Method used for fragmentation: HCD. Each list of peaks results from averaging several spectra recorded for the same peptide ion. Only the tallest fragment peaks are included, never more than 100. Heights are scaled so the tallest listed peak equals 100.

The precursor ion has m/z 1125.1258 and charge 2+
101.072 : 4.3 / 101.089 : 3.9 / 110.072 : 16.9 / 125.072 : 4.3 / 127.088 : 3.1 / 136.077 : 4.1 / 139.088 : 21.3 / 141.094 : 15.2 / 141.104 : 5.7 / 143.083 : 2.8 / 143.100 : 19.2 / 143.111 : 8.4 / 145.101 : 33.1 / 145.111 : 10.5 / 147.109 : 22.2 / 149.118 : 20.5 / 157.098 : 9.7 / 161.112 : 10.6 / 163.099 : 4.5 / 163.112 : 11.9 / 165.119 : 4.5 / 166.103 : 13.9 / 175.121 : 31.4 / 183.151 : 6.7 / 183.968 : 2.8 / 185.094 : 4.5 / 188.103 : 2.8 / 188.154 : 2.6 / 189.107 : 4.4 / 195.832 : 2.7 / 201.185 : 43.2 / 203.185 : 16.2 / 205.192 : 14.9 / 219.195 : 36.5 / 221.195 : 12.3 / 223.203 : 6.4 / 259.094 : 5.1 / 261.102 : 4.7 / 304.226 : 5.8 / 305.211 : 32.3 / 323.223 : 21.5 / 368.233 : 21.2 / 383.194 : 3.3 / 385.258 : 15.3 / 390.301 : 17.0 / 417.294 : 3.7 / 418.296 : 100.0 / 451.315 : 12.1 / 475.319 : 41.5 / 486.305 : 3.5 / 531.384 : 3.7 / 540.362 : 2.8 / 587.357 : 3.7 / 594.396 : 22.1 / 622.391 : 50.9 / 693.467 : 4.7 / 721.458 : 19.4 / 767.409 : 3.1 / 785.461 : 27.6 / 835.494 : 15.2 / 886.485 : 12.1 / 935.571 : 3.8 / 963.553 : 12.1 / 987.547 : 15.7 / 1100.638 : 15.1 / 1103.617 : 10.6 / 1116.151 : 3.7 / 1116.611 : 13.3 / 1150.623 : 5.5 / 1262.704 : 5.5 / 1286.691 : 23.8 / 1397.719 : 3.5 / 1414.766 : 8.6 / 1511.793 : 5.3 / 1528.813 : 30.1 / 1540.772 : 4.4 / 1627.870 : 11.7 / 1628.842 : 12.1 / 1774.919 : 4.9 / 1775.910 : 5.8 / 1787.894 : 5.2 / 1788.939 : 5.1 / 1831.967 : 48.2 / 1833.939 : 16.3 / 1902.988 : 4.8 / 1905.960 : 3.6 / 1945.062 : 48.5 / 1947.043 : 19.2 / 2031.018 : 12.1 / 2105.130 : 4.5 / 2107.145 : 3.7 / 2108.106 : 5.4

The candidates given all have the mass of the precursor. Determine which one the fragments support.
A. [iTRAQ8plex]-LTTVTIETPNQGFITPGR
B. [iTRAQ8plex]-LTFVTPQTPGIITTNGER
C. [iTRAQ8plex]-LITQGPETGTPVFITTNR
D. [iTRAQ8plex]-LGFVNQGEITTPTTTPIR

Answer: D
b and y ions with a match: 3 for A, 5 for B, 4 for C and 21 for D.

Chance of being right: 0.99
Fragment annotation: {"418.30": "b1+", "622.39": "b3+", "1945.06": "b16-NH3+", "1831.97": "y17+", "475.32": "b2+", "305.21": "tag ion", "175.12": "y1+", "1528.81": "y14+", "785.46": "y7+", "1286.69": "y12+", "594.40": "a3+", "368.23": "y3-NH3+", "721.46": "b4+", "390.30": "a1+", "987.55": "y9+", "385.26": "y3+", "835.49": "b5+", "1100.64": "y10+", "1116.61": "p-NH3++", "963.55": "b6+", "886.49": "y8+", "1627.87": "y15+", "1414.77": "y13+", "1775.91": "y16+ 13C", "1262.70": "b9+", "1511.79": "y14-NH3+", "1774.92": "y16+", "693.47": "a4+", "101.07": "imm Q", "935.57": "a6+", "587.36": "y5+", "1116.15": "p-H2O++", "1397.72": "y13-NH3+", "486.31": "y4+"}